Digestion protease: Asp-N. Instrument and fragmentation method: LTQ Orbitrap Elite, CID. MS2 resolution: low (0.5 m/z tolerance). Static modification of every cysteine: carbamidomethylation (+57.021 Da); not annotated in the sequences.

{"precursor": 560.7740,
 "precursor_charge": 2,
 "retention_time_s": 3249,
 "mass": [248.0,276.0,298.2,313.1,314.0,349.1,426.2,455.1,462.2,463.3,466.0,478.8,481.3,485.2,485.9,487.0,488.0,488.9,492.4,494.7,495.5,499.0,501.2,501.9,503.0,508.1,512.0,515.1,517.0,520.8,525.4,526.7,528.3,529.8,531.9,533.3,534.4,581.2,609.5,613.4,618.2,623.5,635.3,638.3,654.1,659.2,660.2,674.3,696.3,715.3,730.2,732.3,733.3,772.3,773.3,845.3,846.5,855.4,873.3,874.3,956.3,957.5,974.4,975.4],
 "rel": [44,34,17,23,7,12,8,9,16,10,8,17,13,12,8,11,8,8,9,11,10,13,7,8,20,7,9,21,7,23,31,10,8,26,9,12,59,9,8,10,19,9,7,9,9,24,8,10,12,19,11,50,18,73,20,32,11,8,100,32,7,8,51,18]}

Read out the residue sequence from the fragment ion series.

The neutral mass of the precursor (m/z 560.7740, 2+) is 1119.533 Da.

y ladder as read from the C-terminus, with water plus a proton (19.018) as the base:
y? 349.1: +330.1 = unidentified residues
y? 462.2: +113.1 = L/I
y? 618.2: +156.0 = R
y? 732.3: +114.1 = N
y? 845.3: +113.0 = L/I
From the final y ion to the full peptide (MH+): 275.2 = a mass that would fit C(+57.02) + D, or F + K/Q, or K/Q + M(+15.99)

Reading the b ions from the N-terminus, with a proton (1.007) as the start:
b2 276.0: +275.0 = a mass that would fit C(+57.02) + D, or F + K/Q, or K/Q + M(+15.99)
b? 659.2: +383.2 = unidentified residues
b? 772.3: +113.1 = L/I
b? 873.3: +101.0 = T
b? 974.4: +101.1 = T
Delta mass, final b ion to full peptide (MH+ minus water): 128.1 = K/Q

So far the sequence reads [275.0]LNRLTT(K/Q), with masses in place of the unread parts. L is written for L/I.

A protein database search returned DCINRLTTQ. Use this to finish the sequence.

- DC(+57.02): calculated 275.058, observed 275.0
Whole peptide: calculated 1119.534 Da, measured 1119.533.

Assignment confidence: 99%
Ion assignments: b7 873.3 | b6 772.3 | b8 974.4 | y6 732.3 | y2 or a2 248.0 | b2 276.0 | b7 M+1 874.3 | y7 845.3 | b5 659.2 | b6 M+1 773.3 | y6-NH3 715.3 | y5 618.2 | b8 M+1 975.4 | y6 M+1 733.3 | y4 462.2 | b4-H2O 485.2 | y3 349.1 | y7 M+1 846.5 | b5 M+1 660.2 | b8-NH3 957.5 | b7-H2O 855.4 | b8-H2O 956.3